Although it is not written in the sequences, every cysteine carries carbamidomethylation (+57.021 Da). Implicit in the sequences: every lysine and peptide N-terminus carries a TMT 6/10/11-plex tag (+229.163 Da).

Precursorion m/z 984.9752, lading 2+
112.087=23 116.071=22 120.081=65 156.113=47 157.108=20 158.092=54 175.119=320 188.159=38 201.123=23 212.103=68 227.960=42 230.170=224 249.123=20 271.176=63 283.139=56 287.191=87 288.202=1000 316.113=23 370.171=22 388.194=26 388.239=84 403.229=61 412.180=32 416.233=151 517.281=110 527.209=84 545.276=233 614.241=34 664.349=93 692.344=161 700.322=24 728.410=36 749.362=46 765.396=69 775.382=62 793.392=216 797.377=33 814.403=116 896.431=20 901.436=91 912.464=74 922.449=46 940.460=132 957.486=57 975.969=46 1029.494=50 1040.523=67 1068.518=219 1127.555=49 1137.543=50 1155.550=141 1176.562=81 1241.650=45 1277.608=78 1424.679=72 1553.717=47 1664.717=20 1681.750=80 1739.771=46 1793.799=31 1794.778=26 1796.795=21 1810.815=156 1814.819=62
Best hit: GEEFTFQSPNAEDIR (prob. 0.99)
Intensity explained: 86% | Source protein: Myosin-VIIa (ck, Q9V3Z6) | Position in protein: 1532-1546 | Organism: Drosophila melanogaster
Peak assignments:
175.119  y1
288.202  y2
403.229  y3
814.403  y7
901.436  y8
1029.494  y9
1176.562  y10
1277.608  y11
1424.679  y12
1553.717  y13
287.191  b1
416.233  b2
545.276  b3
692.344  b4
793.392  b5
940.460  b6
1068.518  b7
1155.550  b8
1681.750  b13
157.108  y1-H2O
158.092  y1-NH3
271.176  y2-NH3
700.322  y6-NH3
797.377  y7-NH3
775.382  b5-H2O
922.449  b6-H2O
1137.543  b8-H2O
1664.717  b13-NH3
388.239  a2
517.281  a3
664.349  a4
765.396  a5
912.464  a6
1040.523  a7
1127.555  a8
975.969  precursor-H2O²⁺
212.103  internal PN
249.123  internal FT
283.139  internal PNA
316.113  internal AED
370.171  internal SPNA
412.180  internal PNAE
527.209  internal PNAED
112.087  immonium R-NH3
120.081  immonium F
230.170  cleaved tag

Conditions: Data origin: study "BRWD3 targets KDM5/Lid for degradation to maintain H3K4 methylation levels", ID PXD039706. The sample material stems from Drosophila melanogaster. For digestion, trypsin was used. Acquisition: HCD on Orbitrap Fusion.